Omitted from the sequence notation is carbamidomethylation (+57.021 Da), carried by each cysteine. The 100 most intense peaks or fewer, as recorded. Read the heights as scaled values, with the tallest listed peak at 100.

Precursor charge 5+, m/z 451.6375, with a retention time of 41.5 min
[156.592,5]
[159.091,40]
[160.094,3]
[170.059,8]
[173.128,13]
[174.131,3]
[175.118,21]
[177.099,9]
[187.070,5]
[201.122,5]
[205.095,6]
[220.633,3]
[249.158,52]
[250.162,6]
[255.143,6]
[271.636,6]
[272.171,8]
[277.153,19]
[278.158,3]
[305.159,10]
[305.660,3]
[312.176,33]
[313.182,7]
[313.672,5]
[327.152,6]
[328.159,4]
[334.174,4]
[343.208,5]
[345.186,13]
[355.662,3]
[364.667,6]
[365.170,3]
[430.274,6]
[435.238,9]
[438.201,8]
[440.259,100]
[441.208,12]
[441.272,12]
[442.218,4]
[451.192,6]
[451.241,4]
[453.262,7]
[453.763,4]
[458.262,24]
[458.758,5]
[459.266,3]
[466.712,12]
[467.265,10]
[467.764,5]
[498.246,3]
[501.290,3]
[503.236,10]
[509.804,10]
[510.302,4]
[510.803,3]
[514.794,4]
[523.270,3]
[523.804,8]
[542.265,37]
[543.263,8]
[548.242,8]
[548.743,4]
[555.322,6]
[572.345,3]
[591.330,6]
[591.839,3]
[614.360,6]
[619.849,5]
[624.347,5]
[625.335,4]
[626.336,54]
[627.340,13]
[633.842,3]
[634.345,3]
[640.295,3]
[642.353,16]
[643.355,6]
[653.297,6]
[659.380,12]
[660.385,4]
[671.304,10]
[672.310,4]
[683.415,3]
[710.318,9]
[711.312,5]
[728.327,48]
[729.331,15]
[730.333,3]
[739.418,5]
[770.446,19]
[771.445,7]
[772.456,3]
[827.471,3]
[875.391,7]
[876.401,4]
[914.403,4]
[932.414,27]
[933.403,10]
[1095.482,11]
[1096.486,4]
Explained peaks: 175.118 y1 +R; 312.176 y2 +H; 156.592 y2 2+; 542.265 y4 +TE; 271.636 y4 2+; 671.304 y5 +E; 728.327 y6 +G; 364.667 y6 2+; 875.391 y7 +F; 438.201 y7 2+; 932.414 y8 +G; 466.712 y8 2+; 1095.482 y9 +Y; 548.242 y9 2+; 201.122 b2 +IS; 523.804 b9 2+; 653.297 y5-H2O; 327.152 y5-H2O 2+; 710.318 y6-H2O; 355.662 y6-H2O 2+; 914.403 y8-H2O; 440.259 b4-H2O; 220.633 b4-H2O 2+; 514.794 b9-H2O 2+; 173.128 a2; 177.099 int. GF-CO; 187.070 int. GE; 205.095 int. GF; 249.158 int. YL-CO; 277.153 int. YL; 334.174 int. LYG; 345.186 int. STR; 174.131 a2 M+1; 250.162 int. YL-CO M+1; 278.158 int. YL M+1; 313.182 y2 M+1; 365.170 y6 2+ M+1; 543.263 y4 M+1; 548.743 y9 2+ M+1; 672.310 y5 M+1; 729.331 y6 M+1; 730.333 y6 M+2; 876.401 y7 M+1; 1096.486 y9 M+1
Leading candidate: ISTRLPSKYLYGFGETEHR (confidence 0.99)
Formula: C102H156N28O30
Theoretical neutral mass: 2253.1542 Da
Precursor error: -1.4 ppm
Matched intensity: 56%
Organism: Homo sapiens
Order taken from the database: I1-S2, T3-Y9, T16-E17

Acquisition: Species of origin: Homo sapiens. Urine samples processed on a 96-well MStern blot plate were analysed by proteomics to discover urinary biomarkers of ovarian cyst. The protein sample was treated with trypsin for digestion. The data were collected using HCD fragmentation.